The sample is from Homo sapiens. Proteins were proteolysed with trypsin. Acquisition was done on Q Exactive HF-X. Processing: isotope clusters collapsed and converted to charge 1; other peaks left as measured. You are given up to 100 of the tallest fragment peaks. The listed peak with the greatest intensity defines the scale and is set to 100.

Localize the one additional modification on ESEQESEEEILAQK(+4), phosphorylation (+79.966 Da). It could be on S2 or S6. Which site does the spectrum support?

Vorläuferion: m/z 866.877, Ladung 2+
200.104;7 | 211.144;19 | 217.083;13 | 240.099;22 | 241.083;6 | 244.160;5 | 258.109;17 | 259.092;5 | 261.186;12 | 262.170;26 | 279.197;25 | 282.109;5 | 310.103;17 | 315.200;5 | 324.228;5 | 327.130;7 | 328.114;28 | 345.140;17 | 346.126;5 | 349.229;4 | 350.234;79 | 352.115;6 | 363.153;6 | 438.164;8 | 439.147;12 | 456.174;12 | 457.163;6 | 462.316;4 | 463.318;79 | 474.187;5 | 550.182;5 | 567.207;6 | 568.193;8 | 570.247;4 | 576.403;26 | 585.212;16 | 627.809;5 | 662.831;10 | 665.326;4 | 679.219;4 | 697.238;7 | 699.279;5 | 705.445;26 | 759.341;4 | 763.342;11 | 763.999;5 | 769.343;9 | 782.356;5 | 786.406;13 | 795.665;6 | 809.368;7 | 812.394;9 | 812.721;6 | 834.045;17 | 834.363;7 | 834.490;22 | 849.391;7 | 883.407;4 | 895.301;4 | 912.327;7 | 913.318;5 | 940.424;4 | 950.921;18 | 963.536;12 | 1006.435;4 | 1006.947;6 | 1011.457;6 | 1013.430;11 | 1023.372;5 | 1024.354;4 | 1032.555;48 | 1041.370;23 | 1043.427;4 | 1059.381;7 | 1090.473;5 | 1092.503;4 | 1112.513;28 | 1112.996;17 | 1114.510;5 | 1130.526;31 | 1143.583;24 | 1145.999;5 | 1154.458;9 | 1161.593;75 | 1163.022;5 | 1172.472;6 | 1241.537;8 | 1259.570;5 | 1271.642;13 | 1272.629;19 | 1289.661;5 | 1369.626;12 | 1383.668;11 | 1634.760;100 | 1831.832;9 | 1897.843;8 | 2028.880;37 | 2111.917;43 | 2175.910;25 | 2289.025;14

S6 fits b2 at 217.083, b4 at 474.187 and y9 at 1130.526; the alternative, S2, fails to. The peptide is ESEQES(ph)EEEILAQK(+4); the site is S6.

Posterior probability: 99%
Peak identities: {"y4": 463.318, "y3": 350.234, "y10-H3PO4": 1161.593, "y9-H3PO4": 1032.555, "y9": 1130.526, "b3-H2O": 328.114, "y9-H2O": 1112.513, "y2-NH3": 262.170, "y6": 705.445, "y5": 576.403, "y2": 279.197, "internal EQ-H2O": 240.099, "y7": 834.490, "internal EQ": 258.109, "internal SEQ": 345.140, "b5-H2O": 585.212, "b2": 217.083, "y11-H2O": 1369.626, "y2-H2O": 261.186, "y8": 963.536, "b4-H2O": 456.174, "b9-H3PO4": 1059.381, "internal SEQ-H2O": 327.130, "internal AQ": 200.104, "b4-NH3": 457.163, "internal EE-H2O": 241.083, "b10-H3PO4": 1172.472, "b4": 474.187, "y10": 1259.570, "b3": 346.126, "y11-H3PO4": 1289.661, "internal EE": 259.092}